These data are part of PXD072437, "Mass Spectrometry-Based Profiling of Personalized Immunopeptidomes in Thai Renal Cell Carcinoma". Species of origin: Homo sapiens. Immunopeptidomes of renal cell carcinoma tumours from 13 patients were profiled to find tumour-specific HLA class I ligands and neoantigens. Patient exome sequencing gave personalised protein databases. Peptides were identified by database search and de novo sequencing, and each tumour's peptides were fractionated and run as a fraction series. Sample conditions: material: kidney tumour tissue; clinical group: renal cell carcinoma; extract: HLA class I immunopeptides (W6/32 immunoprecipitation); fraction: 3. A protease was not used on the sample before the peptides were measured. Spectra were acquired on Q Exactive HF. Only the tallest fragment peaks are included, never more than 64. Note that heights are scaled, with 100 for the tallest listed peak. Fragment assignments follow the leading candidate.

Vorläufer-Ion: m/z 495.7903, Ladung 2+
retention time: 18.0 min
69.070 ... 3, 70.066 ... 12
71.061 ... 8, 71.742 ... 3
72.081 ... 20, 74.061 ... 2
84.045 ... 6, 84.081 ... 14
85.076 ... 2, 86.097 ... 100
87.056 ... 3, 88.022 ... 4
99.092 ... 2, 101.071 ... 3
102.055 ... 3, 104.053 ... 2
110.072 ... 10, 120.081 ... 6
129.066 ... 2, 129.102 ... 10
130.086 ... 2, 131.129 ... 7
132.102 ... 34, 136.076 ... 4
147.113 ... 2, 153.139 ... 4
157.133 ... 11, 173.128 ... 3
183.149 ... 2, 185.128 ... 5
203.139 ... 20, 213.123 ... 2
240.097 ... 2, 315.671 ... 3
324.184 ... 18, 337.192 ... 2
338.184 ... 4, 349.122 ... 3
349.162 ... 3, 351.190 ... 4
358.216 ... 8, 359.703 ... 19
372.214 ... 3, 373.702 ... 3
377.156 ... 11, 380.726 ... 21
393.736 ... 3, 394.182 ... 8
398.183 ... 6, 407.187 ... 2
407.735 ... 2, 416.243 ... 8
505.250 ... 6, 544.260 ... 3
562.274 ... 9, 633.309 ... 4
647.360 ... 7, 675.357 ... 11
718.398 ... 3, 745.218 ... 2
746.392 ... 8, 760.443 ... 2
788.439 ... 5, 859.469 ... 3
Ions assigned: 132.102: y_1 +I, 203.139: y_2 +A, 240.097: b_2 +[Gln->pyro-Glu]-QQ, 377.156: b_3 +H, 505.250: b_4 +K, 562.274: b_5 +G, 675.357: b_6 +I, 338.184: b_6(2+), 788.439: b_7 +I, 859.469: b_8 +A, 185.128: y_2-H2O, 544.260: b_5-H2O, 84.045: a_1, 349.162: a_3, 647.360: a_6, 760.443: a_7, 84.081: imm. K-NH3, 86.097: imm. L/I, 101.071: imm. Q, 110.072: imm. H
Interpretation: [Gln->pyro-Glu]-QQHKGIIAI
Match confidence: very strong, 99%
Monoisotopic mass: 989.5658 Da | Precursor error: +0.2 ppm | Matched intensity: 51% | Bonds covered: 7 of 8 | Precursor neutral mass: 989.566 Da